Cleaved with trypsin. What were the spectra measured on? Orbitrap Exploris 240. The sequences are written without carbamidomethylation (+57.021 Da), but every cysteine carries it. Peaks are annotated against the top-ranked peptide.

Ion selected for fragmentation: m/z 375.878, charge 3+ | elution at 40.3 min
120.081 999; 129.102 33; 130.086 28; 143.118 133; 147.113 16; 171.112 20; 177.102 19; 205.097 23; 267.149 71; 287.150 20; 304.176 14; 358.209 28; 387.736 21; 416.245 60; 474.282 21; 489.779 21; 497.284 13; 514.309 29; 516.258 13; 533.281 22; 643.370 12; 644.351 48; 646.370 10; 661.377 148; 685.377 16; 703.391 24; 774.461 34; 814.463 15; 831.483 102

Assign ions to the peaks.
{"y1": 147.113, "y3": 358.209, "y4": 514.309, "y5": 661.377, "y6": 774.461, "y6 2+": 387.736, "y7": 831.483, "y7 2+": 416.245, "y8 2+": 489.779, "y1-H2O": 129.102, "y1-NH3": 130.086, "y4-NH3": 497.284, "y5-NH3": 644.351, "y7-NH3": 814.463, "a2": 267.149, "int. GL-CO": 143.118, "int. GL": 171.112, "int. FG-CO": 177.102, "int. FG": 205.097, "int. FR": 304.176, "int. GLFR": 474.282, "imm. F": 120.081}

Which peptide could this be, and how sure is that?
  FFGLFRPNK	very strong, 99%

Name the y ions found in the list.
y1, y3, y4, y5, y6, y7 and y8.

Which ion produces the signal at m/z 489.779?
m/z 489.779 is labelled y8 2+, which refers to the last 8 residues (FGLFRPNK), charge 2+.

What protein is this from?
Glucan endo-1,3-beta-glucosidase, acidic-like (OLEA9_A106246, A0A8S0UQC7), residues 326 to 334.